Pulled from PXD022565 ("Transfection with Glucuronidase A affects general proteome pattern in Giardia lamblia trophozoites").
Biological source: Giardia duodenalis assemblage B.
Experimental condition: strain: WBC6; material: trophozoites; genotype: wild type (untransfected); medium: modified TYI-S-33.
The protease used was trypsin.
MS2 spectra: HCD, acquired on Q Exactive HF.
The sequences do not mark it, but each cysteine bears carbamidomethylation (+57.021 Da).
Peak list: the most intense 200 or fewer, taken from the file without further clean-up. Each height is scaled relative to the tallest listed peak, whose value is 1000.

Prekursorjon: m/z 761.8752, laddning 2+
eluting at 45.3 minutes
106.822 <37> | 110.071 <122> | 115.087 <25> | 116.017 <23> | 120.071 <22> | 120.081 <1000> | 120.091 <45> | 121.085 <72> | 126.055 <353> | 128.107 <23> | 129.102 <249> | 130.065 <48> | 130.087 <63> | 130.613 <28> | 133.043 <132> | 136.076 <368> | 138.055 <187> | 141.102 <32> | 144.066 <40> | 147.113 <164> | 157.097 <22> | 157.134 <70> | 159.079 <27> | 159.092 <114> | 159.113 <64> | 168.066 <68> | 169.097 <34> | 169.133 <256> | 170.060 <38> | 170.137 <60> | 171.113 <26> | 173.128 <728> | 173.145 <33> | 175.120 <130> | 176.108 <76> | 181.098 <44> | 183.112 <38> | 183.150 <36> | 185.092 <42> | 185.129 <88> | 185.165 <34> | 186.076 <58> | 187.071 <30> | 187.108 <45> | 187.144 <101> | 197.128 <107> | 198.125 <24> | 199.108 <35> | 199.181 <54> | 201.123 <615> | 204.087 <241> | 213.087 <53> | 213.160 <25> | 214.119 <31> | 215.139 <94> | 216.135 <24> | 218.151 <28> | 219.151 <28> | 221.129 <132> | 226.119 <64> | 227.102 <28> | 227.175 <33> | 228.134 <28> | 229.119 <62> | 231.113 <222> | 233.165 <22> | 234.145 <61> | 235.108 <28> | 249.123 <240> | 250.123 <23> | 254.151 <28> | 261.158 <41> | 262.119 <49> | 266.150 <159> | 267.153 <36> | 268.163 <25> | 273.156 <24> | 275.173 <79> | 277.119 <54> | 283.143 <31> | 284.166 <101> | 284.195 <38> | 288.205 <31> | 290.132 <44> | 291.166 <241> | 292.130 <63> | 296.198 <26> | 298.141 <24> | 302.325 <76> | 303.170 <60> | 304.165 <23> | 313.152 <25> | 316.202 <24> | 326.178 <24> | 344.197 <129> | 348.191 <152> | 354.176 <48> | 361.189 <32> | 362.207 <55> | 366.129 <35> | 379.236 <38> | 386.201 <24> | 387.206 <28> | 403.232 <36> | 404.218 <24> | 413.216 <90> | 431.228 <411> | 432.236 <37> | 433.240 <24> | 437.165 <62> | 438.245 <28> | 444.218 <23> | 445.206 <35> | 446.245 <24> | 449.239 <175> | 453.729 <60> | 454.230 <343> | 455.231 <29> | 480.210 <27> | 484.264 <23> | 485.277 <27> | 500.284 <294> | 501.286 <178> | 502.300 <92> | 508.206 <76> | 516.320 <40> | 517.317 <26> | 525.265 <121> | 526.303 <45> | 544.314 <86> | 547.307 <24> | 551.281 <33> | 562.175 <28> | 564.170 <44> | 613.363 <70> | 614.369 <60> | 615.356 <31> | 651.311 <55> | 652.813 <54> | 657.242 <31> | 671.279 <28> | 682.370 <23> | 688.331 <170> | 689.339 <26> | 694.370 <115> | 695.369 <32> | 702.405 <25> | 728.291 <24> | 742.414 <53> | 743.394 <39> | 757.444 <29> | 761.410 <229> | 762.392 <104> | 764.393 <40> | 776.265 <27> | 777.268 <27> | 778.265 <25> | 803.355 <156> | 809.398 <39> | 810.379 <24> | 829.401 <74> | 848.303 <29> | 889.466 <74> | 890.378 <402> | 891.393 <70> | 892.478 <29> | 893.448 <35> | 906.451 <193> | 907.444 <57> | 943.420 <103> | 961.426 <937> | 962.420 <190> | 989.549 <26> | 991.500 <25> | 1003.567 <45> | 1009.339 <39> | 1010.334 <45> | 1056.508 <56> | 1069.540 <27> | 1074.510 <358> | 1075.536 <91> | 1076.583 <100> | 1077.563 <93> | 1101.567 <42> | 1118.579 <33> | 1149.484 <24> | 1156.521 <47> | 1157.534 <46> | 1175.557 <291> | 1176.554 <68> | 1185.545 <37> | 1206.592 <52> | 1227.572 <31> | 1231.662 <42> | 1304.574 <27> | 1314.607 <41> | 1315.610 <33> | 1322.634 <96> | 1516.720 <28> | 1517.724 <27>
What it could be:
#1 SLFTIASDYAYGSK [99%]
Calculated mass: 1521.7351 Da
Peak identities: y1 = 147.113; y2 = 234.145; y3 = 291.166; y4 = 454.230; y5 = 525.265; y6 = 688.331; y7 = 803.355; y9 = 961.426; y10 = 1074.510; y11 = 1175.557; y12 = 1322.634; b2 = 201.123; b3 = 348.191; b4 = 449.239; y1-H2O = 129.102; y1-NH3 = 130.087; y2-H2O = 216.135; y3-H2O = 273.156; y9-H2O = 943.420; y10-H2O = 1056.508; y12-H2O 2+ = 652.813; b2-H2O = 183.112; b4-H2O = 431.228; b5-H2O = 544.314; b6-H2O = 615.356; a2 = 173.128; int. IA-CO = 157.134; int. IA = 185.129; int. TI-CO = 187.144; int. TI-H2O = 197.128; int. TI = 215.139; int. FT-CO = 221.129; int. FT-H2O = 231.113; int. LF-CO = 233.165; int. YA = 235.108; int. FT = 249.123; int. LF = 261.158; int. AYG = 292.130; int. LFT-H2O = 344.197; int. LFT = 362.207; int. SDY = 366.129; int. ASDY = 437.165; imm(F) = 120.081; imm(Y) = 136.076; imm(F) isotope = 121.085; b4-H2O isotope = 432.236; y4 isotope = 455.231; y6 isotope = 689.339; y11 isotope = 1176.554